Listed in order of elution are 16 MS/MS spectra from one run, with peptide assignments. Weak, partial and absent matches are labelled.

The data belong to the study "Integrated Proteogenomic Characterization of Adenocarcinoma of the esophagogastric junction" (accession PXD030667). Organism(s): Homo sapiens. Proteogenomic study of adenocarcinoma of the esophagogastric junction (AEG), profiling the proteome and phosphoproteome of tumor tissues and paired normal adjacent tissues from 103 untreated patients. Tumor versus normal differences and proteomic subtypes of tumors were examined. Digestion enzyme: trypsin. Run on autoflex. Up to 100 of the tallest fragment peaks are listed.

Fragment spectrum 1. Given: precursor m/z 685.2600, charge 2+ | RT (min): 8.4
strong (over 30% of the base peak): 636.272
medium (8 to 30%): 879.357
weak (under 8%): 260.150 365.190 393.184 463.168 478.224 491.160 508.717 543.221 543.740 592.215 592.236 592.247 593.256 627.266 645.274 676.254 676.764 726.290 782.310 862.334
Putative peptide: SVS(+79.97)HPGSC(+57.02)SSER
Match confidence: 0.90
Close rivals: none close
Formula: C49H81N18O24PS; Species: Homo sapiens
Assignments: b4-H3PO4 393.18, a4 463.17, y4 478.22, b4 491.16, y9++ 508.72, y10-H3PO4++ 543.22, y10++ 592.22, precursor-H3PO4++ 636.27, precursor-H2O++ 676.25, y7 782.31, y8-NH3 862.33, y8 879.36

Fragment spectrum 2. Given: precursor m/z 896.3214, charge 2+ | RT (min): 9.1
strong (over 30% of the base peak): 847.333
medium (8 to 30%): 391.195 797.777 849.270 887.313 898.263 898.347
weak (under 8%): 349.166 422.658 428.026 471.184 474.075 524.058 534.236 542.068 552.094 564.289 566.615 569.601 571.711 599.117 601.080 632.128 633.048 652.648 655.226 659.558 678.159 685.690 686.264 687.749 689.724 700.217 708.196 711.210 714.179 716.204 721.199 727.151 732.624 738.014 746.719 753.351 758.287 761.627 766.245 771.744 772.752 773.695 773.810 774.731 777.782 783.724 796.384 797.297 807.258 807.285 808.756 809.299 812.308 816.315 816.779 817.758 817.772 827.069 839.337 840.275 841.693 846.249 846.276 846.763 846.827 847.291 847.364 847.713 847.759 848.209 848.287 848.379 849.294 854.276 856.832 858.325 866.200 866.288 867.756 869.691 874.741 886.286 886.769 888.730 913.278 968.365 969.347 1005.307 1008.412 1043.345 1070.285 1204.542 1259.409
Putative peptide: RSEDES(+79.97)ETEDEEEK
Match confidence: 0.50
Close rivals: RS(+79.97)EDESETEDEEEK [0.05]; something unlisted [0.45]
Assignments, taking the likeliest candidate: b4-NH3 471.18, y4 534.24, b6-H3PO4 686.26, b6-H2O 766.25, precursor-H3PO4++ 847.33, precursor-H2O++ 887.31, b7 913.28, y8 1008.41

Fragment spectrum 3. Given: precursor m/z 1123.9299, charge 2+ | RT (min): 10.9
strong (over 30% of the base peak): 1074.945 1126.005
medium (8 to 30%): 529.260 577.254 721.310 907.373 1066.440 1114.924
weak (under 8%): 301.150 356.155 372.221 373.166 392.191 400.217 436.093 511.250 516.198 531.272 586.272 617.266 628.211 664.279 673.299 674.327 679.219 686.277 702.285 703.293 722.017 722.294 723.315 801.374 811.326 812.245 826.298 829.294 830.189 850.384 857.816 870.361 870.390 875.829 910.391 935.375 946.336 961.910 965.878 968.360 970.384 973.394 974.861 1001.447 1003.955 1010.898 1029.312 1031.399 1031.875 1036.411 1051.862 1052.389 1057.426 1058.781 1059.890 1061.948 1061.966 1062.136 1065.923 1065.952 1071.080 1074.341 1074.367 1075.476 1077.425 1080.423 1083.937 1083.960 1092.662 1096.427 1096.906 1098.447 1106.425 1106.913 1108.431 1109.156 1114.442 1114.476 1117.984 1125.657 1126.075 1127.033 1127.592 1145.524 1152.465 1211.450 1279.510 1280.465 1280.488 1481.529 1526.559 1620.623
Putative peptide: KGDVEGSQS(+79.97)QDEGEGSGESER
Match confidence: 0.85
Close rivals: KGDVEGS(+79.97)QSQDEGEGSGESER [0.10]
Formula: C82H132N27O45P; Species: Homo sapiens
Assignments, taking the likeliest candidate: b3 301.15, a4 372.22, b4 400.22, b5-H2O 511.25, b5 529.26, y5 577.25, b6 586.27, y6 664.28, y7-H2O 703.29, y7 721.31, b8 801.37, b9-H3PO4 870.39, y9 907.37, b9 968.36, y20-H3PO4++ 1010.90, y10 1036.41, y20++ 1059.89, precursor-H3PO4++ 1074.95, b10 1096.43, precursor-H2O++ 1114.92, b11 1211.45, y12 1279.51, b14 1526.56, y16-H3PO4 1620.62

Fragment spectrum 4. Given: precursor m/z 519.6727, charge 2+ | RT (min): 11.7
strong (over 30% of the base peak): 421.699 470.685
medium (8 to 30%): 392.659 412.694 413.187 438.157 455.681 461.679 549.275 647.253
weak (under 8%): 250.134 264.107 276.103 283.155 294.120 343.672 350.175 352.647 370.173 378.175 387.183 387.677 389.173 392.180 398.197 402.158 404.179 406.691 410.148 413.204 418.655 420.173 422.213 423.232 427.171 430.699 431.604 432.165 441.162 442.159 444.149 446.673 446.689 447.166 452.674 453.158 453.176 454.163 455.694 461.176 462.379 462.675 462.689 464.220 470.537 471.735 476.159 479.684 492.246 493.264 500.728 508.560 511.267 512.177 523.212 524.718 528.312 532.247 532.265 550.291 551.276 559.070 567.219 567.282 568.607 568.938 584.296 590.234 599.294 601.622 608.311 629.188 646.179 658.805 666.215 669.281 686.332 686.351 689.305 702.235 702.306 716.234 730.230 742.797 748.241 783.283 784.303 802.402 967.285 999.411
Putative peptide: SS(+79.97)HGS(+79.97)FTR
Match confidence: 0.80
Close rivals: S(+79.97)SHGS(+79.97)FTR [0.10]
Species: Homo sapiens
Assignments, taking the likeliest candidate: b3-H3PO4 294.12, y6-H3PO4++ 343.67, y6++ 392.66, y3 423.23, y7-H3PO4++ 427.17, precursor-H3PO4++ 470.69, y7++ 476.16, y5-H3PO4 549.28, y4 590.23, y5 647.25, y6-H3PO4 686.33, y6 784.30

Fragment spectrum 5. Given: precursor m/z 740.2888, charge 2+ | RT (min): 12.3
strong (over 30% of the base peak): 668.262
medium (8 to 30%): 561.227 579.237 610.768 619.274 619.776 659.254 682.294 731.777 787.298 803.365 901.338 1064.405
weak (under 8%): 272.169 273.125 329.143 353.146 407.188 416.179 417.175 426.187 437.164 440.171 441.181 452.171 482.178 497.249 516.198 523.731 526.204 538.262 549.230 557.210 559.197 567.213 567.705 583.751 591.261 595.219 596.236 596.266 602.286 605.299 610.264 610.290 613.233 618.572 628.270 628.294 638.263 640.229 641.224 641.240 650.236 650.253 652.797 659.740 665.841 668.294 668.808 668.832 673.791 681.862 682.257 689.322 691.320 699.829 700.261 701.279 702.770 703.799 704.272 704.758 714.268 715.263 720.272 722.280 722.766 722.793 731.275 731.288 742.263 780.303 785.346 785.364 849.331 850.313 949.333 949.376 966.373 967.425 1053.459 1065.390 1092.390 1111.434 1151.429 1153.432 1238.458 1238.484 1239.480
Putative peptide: GSPSSYNSSSSS(+79.97)PR
Match confidence: 0.80
Close rivals: GSPSSYNSSSS(+79.97)SPR [0.15]
Species: Homo sapiens
Assignments, taking the likeliest candidate: y2 272.17, b4 329.14, b5 416.18, y4 526.20, int PSSYN 549.23, b6-H2O 561.23, y10-H2O++ 567.21, y10-NH3++ 567.71, b6 579.24, y5-H2O 595.22, y6-H3PO4 602.29, y5 613.23, y12-H3PO4++ 619.27, y12-H3PO4++ isotope 619.78, y12-H2O++ 659.25, y12-NH3++ 659.74, y12++ 668.26, y6-H2O 682.26, y7-H3PO4 689.32, y6 700.26, y13-H2O++ 702.77, precursor-H2O++ 731.29, precursor-NH3++ 731.78, b8 780.30, y7 787.30, y8-H3PO4 803.37, b9-H2O 849.33, b9-NH3 850.31, y8 901.34, y10-H3PO4 1053.46, y9 1064.41, y10 1151.43, y11 1238.46

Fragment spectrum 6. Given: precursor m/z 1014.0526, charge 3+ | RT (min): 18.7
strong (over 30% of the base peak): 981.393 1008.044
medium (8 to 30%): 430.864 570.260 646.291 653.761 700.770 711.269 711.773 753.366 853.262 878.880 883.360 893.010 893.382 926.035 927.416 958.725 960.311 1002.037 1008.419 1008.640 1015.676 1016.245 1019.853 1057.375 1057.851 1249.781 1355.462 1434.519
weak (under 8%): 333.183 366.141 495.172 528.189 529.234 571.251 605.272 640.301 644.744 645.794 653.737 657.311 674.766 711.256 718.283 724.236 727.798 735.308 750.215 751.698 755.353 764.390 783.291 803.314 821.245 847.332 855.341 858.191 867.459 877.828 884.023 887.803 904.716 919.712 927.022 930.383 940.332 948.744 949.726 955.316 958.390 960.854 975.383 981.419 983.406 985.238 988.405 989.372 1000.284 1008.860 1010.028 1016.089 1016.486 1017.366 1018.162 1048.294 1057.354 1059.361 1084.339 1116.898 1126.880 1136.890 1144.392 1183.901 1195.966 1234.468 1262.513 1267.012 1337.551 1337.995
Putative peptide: S(+79.97)PEGPREEEAAGGEEES(+79.97)PDSSPHGEASR
Match confidence: 0.90
Close rivals: none close
Formula: C114H176N36O58P2; Species: Homo sapiens
Assignments: y3 333.18, y11++ 570.26, y12-H2O++ 644.74, y12++ 653.76, y13++ 718.28, y7 753.37, b15++ 803.31, y15++ 847.33, y26+++ 926.04, y9 927.42, y27+++ 958.39, y27+++ isotope 958.73, y19++ 975.38, precursor-H3PO4+++ 981.39, precursor-H2O+++ 1008.04, b19++ 1057.38, b21++ 1144.39

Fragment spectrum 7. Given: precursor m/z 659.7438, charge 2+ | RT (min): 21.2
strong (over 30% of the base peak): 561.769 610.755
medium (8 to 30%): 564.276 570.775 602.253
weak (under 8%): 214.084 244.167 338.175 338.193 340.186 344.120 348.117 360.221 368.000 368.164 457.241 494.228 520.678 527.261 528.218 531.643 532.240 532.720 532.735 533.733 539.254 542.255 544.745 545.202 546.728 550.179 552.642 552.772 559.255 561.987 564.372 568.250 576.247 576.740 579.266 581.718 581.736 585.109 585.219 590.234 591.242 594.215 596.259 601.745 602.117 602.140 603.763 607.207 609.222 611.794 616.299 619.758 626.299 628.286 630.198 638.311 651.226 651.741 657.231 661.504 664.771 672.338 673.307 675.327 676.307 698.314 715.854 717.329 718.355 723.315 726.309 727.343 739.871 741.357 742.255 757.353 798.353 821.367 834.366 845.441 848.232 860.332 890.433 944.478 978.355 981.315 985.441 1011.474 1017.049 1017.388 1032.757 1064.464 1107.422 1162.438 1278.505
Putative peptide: S(+79.97)RSYT(+79.97)PEYR
Match confidence: 0.70
Close rivals: S(+79.97)RS(+79.97)YTPEYR [0.10]; S(+79.97)RSY(+79.97)TPEYR [0.05]; something unlisted [0.15]
Species: Homo sapiens
Assignments, taking the likeliest candidate: y8-H3PO4++ 527.26, y4 564.28, y8++ 576.25, precursor-H3PO4++ 610.76, precursor-NH3++ 651.23, b5-H3PO4 657.23, y7-NH3 978.36, b7 981.32

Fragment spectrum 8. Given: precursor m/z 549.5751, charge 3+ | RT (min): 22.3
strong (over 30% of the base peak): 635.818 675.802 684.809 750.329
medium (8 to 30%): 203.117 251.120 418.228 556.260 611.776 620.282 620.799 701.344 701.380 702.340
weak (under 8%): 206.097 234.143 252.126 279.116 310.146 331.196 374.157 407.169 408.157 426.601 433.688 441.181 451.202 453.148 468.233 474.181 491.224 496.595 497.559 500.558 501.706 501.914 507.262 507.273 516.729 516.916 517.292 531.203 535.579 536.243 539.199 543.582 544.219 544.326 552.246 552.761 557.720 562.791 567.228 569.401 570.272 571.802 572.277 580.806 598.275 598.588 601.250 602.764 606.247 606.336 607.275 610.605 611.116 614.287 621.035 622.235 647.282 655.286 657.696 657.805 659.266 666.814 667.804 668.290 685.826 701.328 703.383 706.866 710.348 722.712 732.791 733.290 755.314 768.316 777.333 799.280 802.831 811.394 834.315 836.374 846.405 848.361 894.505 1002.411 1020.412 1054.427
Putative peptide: FMEQSRS(+79.97)PSVSPSK
Match confidence: 0.80
Close rivals: FMEQS(+79.97)RSPSVSPSK [0.20]
Species: Homo sapiens
Assignments, taking the likeliest candidate: y2 234.14, a2 251.12, b2 279.12, y3 331.20, b3 408.16, y4 418.23, y13+++ 500.56, y10-H3PO4++ 507.27, b9-H3PO4++ 516.73, precursor-H3PO4+++ 516.92, y5 517.29, y10++ 556.26, b10-H2O++ 606.25, y11-NH3++ 611.78, y11++ 620.28, y12-H3PO4++ 635.82, y12-H2O++ 675.80, y12++ 684.81, y13-H3PO4++ 701.34, y7 701.38, y13++ 750.33, b7-H3PO4 848.36

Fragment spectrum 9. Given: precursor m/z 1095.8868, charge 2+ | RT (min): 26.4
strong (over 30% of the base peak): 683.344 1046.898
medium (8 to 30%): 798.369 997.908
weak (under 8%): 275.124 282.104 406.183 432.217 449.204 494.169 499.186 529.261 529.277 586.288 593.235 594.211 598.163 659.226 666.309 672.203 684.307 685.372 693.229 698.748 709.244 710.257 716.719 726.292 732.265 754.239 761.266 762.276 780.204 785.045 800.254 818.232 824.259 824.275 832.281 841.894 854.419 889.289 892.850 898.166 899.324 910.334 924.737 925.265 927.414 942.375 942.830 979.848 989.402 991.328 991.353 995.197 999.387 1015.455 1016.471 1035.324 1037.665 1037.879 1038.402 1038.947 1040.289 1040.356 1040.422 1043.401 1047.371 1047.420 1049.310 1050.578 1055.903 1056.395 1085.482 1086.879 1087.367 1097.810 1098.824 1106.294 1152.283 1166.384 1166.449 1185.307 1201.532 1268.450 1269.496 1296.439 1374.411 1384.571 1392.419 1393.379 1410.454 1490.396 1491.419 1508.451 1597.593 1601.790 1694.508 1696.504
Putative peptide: LPS(+79.97)DTDDS(+79.97)DASEDPGPGAER
Match confidence: 0.70
Close rivals: LPSDT(+79.97)DDS(+79.97)DASEDPGPGAER [0.20]; LPS(+79.97)DTDDSDAS(+79.97)EDPGPGAER [0.05]
Species: Homo sapiens
Assignments, taking the likeliest candidate: y4 432.22, y5 529.28, y6 586.29, b5 594.21, y7-NH3 666.31, y7 683.34, b6 709.24, b7-H3PO4 726.29, y8 798.37, b7 824.28, y9 927.41, precursor-H3PO4++ 1046.90, y11 1085.48, precursor-H2O++ 1086.88, precursor-NH3++ 1087.37, b9 1106.29, b11-H3PO4 1166.38, y14-H3PO4 1384.57, b13-H3PO4 1410.45, b13-H2O 1490.40, b13 1508.45

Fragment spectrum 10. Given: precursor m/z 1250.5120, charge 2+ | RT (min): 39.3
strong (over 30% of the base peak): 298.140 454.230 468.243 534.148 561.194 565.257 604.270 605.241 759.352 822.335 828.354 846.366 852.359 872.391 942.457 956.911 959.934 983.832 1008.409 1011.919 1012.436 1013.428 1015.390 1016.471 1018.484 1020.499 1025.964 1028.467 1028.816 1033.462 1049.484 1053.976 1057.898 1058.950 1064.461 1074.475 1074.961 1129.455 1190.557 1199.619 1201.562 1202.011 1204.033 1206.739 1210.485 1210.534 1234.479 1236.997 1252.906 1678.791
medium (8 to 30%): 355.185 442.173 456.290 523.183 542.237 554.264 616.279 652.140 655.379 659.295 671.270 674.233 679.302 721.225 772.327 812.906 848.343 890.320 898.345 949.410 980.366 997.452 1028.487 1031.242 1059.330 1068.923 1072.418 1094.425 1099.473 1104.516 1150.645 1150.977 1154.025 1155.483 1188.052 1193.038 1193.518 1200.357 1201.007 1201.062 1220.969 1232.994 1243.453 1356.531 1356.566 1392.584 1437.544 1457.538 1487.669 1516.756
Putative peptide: SYIGSNHSS(+79.97)LGSMSPSNMEGYSK
Match confidence: 0.40
Close rivals: S(+79.97)YIGSNHSSLGSMSPSNMEGYSK [0.25]; SYIGSNHSSLGS(+79.97)MSPSNMEGYSK [0.10]; SYIGSNHS(+79.97)SLGSMSPSNMEGYSK [0.05]; something unlisted [0.20]
Species: Homo sapiens
Assignments, taking the likeliest candidate: y4 454.23, y5-H2O 565.26, b6-H2O 604.27, b7 759.35, y7 828.35, b8 846.37, y8-NH3 898.35, y9 1012.44, b19-NH3++ 1015.39, b10-H3PO4 1028.49, y20++ 1068.92, y10 1099.47, y13-H2O 1356.57, y14 1487.67

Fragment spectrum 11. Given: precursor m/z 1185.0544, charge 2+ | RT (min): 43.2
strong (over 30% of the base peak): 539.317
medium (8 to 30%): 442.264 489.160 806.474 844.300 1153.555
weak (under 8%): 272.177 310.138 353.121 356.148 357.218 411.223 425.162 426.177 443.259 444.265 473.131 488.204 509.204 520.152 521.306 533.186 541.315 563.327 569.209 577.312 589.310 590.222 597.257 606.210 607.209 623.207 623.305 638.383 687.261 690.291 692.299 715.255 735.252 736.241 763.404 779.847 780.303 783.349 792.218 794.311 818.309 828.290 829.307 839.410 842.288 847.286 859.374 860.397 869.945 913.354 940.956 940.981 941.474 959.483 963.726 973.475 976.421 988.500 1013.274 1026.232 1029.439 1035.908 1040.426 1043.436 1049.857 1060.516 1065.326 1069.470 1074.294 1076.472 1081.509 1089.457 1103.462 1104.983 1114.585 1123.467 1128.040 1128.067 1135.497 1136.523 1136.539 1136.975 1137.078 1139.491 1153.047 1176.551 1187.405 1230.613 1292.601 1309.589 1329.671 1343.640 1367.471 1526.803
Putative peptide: M(+15.99)PDEPEEPVVAVSS(+79.97)PAVPPPTK
Match confidence: 0.95
Close rivals: none close
Formula: C101H162N23O38PS; Species: Homo sapiens
Assignments: b4-CH4SO 425.16, y4 442.26, b4 489.16, y5-H2O 521.31, y5 539.32, y6 638.38, a6 687.26, b6 715.26, y15++ 763.40, b7-CH4SO 780.30, y8 806.47, b7 844.30, y18++ 940.98, y18++ isotope 941.47, y9 973.48, b9-CH4SO 976.42, b9 1040.43, y10 1060.52, b10 1139.49, precursor-CH4SO++ 1153.05, precursor-CH4SO++ isotope 1153.56, precursor-NH3++ 1176.55, y12 1230.61, b12 1309.59, y13 1329.67

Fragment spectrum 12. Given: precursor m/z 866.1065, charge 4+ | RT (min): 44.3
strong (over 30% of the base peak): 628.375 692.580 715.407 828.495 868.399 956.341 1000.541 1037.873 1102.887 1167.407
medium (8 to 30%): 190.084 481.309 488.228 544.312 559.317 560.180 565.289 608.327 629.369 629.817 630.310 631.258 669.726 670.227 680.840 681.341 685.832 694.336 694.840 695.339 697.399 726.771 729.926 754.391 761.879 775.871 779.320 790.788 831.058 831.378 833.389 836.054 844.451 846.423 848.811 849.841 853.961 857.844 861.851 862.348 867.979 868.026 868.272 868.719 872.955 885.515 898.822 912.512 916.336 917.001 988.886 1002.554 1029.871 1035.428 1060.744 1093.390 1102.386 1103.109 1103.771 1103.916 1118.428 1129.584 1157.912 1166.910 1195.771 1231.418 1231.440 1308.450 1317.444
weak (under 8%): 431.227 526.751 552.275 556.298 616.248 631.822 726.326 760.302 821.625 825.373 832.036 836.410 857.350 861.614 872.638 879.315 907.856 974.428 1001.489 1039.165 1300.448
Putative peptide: GVKPVFSIGDEEEYDTDEIDS(+79.97)SSM(+15.99)SDDDRK
Match confidence: 0.40
Close rivals: GVKPVFSIGDEEEYDTDEIDSS(+79.97)SM(+15.99)SDDDRK [0.20]; GVKPVFSIGDEEEYDTDEIDSSSM(+15.99)S(+79.97)DDDRK [0.20]; GVKPVFSIGDEEEYDTDEIDSSS(+79.97)M(+15.99)SDDDRK [0.10]
Species: Homo sapiens
Assignments, taking the likeliest candidate: int PVFS 431.23, b5 481.31, int PVFSI 544.31, b11-H2O++ 556.30, b11++ 565.29, b6 628.38, b12++ 629.82, y5-NH3 631.26, y11++ 669.73, y11++ isotope 670.23, b13-NH3++ 685.83, b13++ 694.34, b13++ isotope 694.84, b13++ 2nd isotope 695.34, b7-H2O 697.40, b7 715.41, b14++ 775.87, y13++ 790.79, b8 828.50, b15++ 833.39, y15-H3PO4++ 849.84, precursor-H2O++++ 861.61, precursor-NH3++++ 861.85, b9 885.52, y15++ 898.82, y23+++ 916.34, y16++ 956.34, y17-H3PO4++ 988.89, b10 1000.54, y17++ 1037.87, y18-H2O++ 1093.39, y18++ 1102.39, y18++ isotope 1102.89, b11 1129.58, y19-H2O++ 1157.91, y19++ 1166.91, y19++ isotope 1167.41, y20++ 1231.44, y22-H2O++ 1308.45, y22++ 1317.44

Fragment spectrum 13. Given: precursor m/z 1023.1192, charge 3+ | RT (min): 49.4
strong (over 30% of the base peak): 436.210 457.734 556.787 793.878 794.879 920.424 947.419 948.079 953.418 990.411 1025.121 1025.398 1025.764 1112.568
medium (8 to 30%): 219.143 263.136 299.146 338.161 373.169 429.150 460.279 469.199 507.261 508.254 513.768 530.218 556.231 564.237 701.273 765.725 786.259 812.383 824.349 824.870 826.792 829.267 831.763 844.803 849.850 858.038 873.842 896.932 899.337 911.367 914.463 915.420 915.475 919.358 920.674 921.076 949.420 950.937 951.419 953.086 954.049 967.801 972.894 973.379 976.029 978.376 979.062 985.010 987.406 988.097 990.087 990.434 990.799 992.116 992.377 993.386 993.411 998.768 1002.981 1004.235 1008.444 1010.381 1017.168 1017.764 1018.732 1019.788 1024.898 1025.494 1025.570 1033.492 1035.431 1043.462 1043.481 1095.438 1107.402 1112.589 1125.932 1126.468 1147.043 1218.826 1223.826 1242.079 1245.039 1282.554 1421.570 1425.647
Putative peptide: (-17.03)-QVPGAAGDSSEANGPC(+57.02)PS(+79.97)PIPTPEQGLSQR
Match confidence: 0.85
Close rivals: something unlisted [0.15]
Formula: C124H196N37O50PS; Species: Homo sapiens
Assignments: b5 436.21, y8++ 457.73, b6 507.26, y9++ 508.25, y10++ 556.79, y14++ 793.88, y8 914.46, y17++ 950.94, y28+++ 953.09, y28+++ isotope 953.42, b12-H2O 1035.43, y19++ 1043.48, y10 1112.57

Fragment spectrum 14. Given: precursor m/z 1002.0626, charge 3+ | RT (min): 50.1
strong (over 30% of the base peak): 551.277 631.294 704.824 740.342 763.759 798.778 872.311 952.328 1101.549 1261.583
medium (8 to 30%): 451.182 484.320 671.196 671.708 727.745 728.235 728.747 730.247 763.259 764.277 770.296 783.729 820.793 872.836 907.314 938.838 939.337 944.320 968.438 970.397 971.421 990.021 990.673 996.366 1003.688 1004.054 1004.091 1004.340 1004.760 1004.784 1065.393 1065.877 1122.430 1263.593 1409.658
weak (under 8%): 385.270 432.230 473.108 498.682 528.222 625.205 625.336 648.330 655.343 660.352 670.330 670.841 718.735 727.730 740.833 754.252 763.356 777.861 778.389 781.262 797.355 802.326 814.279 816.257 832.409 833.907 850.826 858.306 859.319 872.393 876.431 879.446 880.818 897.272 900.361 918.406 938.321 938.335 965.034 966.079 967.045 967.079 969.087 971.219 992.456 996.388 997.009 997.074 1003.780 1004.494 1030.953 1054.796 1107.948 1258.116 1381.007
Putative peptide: AM(+15.99)DNHS(+79.97)DSEEELAAFC(+57.02)PQLDDSTVAR
Match confidence: 0.65
Close rivals: AM(+15.99)DNHSDS(+79.97)EEELAAFC(+57.02)PQLDDSTVAR [0.25]
Species: Homo sapiens
Assignments, taking the likeliest candidate: y10++ 551.28, y11++ 631.29, y6 648.33, b11++ 671.20, y12++ 704.82, b12-H2O++ 718.74, b12++ 727.75, y13++ 740.34, b13-H2O++ 754.25, b13++ 763.26, y7 763.36, b14++ 798.78, y15++ 832.41, b15++ 872.31, y8 876.43, b16++ 952.33, precursor-NH3+++ 996.39, y9 1004.49, y10 1101.55, y11 1261.58

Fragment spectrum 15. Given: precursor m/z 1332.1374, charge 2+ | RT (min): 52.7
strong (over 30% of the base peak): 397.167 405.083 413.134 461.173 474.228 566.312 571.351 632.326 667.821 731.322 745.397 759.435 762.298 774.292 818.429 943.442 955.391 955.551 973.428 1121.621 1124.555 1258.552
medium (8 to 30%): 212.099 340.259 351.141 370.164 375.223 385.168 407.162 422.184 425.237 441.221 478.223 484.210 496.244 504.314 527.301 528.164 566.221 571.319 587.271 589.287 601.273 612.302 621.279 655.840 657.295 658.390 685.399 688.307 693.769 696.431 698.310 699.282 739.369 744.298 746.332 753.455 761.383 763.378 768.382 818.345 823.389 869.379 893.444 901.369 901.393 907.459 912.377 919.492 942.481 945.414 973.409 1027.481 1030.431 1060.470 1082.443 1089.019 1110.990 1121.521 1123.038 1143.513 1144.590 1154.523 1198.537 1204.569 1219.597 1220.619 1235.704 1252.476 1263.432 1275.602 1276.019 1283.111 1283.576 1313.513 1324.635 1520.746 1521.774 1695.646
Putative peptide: EPTSVSENEGISTIPS(+79.97)PVTSPVLSR
Match confidence: 0.90
Close rivals: none close
Formula: C110H184N29O45P; Species: Homo sapiens
Assignments: b4-H2O 397.17, b5-H2O 496.24, y5 571.35, b6 601.27, y6 658.39, y7 759.44, a9 945.41, b9-H2O 955.39, y9 955.55, b9 973.41, b10 1030.43, y11-H3PO4 1121.62, b11 1143.51, y11 1219.60, y14 1520.75

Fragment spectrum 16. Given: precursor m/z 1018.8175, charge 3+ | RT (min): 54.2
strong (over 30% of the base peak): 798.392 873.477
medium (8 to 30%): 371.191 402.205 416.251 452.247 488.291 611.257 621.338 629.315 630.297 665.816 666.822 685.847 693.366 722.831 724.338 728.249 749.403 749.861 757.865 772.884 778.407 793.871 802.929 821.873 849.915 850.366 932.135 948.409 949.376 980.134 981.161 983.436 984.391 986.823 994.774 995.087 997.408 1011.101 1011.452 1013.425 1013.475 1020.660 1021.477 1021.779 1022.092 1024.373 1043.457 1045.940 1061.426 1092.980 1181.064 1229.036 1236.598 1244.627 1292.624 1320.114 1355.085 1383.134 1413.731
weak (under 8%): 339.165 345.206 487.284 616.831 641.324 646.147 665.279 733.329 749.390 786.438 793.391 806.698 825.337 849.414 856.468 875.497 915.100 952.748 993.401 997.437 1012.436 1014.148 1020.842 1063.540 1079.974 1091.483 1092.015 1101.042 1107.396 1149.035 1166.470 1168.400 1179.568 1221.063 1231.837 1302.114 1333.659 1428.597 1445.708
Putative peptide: GSPPLPAGPVPSQDITLS(+79.97)SEEEAEVAAPTK
Match confidence: 0.30
Close rivals: GSPPLPAGPVPSQDITLSS(+79.97)EEEAEVAAPTK [0.25]; something unlisted [0.45]
Assignments, taking the likeliest candidate: b4 339.17, y4 416.25, b5 452.25, y5 487.28, y8 786.44, b10 873.48, y20++ 1091.48, y25++ 1302.11, b15 1413.73